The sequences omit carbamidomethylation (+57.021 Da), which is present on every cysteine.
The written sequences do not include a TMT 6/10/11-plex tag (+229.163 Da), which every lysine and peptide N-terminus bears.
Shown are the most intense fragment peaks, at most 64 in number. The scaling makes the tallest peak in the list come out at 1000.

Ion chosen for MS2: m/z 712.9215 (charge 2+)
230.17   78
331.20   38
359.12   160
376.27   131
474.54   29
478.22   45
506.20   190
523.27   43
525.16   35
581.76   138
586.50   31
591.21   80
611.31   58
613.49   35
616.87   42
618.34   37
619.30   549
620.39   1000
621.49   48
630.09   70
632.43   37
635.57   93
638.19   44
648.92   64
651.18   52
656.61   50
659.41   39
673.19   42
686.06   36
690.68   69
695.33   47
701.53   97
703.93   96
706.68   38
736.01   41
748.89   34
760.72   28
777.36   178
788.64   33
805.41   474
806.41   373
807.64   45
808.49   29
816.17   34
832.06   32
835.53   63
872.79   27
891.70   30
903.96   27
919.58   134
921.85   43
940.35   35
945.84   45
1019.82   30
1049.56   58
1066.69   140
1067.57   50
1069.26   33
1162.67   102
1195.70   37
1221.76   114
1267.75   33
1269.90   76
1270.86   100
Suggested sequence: EFLWPFK (firm, 99%)
Modified residues: only the fixed ones
Molecular formula: C67[13C]8H107N11[15N]2O14
Calculated mass: 1423.8270 Da
Bonds covered: 6 of 6
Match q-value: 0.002
Protein match: 60S ribosomal protein L7 (PAPYR_6524, A0ABQ8UI34)
Residues: 206-212
Observed mass: 1423.828 Da
Specificity: one end was not made by the enzyme
Interpreted peaks: 331.20 a1 | 359.12 b1 | 376.27 y1 | 478.22 a2 | 506.20 b2 | 523.27 y2 | 591.21 a3 | 619.30 b3 | 620.39 y3 | 621.49 y3 iso1 | 703.93 parent-H2O 2+ | 777.36 a4 | 805.41 b4 | 806.41 y4 | 919.58 y5 | 1066.69 y6 | 1067.57 y6 iso1

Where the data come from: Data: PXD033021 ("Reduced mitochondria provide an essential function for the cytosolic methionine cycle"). Biological source: Paratrimastix pyriformis. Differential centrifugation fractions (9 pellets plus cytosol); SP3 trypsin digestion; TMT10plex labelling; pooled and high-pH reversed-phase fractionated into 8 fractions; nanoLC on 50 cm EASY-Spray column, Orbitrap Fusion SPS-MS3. Sample conditions: material: cells; tmt channels: differential centrifugation subcellular fractions (LOPIT). The protease here was trypsin. Instrument: Orbitrap Fusion, CID. The fragment scans are low resolution (about ±0.5 m/z).